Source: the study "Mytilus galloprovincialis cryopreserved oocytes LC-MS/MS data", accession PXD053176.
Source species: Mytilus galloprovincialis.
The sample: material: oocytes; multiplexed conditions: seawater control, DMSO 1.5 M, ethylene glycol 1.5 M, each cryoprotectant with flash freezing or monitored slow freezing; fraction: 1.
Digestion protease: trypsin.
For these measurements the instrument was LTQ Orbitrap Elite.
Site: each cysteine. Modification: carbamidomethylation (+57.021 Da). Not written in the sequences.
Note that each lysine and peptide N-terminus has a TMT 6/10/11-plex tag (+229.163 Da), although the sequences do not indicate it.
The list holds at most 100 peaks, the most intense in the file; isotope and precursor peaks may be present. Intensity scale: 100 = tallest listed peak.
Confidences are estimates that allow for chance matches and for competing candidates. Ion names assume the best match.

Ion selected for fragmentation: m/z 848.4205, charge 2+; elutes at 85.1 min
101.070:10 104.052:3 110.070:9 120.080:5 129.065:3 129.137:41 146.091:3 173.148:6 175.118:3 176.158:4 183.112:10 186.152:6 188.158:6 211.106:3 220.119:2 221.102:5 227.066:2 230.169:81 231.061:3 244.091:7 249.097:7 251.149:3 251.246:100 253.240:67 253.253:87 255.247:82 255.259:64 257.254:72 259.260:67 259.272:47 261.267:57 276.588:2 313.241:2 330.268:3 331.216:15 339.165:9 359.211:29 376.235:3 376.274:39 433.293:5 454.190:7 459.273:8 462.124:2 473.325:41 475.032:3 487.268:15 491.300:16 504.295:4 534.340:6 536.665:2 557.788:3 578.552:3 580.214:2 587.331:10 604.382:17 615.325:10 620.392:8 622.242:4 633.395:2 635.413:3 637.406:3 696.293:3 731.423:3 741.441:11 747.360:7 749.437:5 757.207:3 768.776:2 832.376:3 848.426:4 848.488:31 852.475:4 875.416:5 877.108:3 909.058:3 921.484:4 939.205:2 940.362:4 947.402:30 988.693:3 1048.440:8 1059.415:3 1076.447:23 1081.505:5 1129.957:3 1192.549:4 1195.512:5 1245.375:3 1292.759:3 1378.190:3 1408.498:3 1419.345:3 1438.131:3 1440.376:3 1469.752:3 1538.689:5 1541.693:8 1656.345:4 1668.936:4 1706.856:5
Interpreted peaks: 376.274 [y(1)]; 473.325 [y(2)]; 620.392 [y(3)]; 749.437 [y(4)]; 921.484 [y(6)]; 1081.505 [y(7)]; 359.211 [b(1)]; 487.268 [b(2)]; 615.325 [b(3)]; 832.376 [b(5)]; 947.402 [b(6)]; 1076.447 [b(7)]; 731.423 [y(4)-H2O]; 1192.549 [y(8)-NH3]; 1059.415 [b(7)-NH3]; 331.216 [a(1)]; 459.273 [a(2)]; 587.331 [a(3)]; 101.070 [imm. Q]; 120.080 [imm. F]; 230.169 [intact tag]; 129.137 [reporter]
Hits:
#1 EQQCGDEFPK: 99%
Calculated mass: 1694.8340 Da
Intensity explained: 29%
From protein: Protein sleepless (MGAL_10B075248, A0A8B6EIQ6)
Location: 34-43
Species: Mytilus galloprovincialis
Precursor neutral mass: 1694.826 Da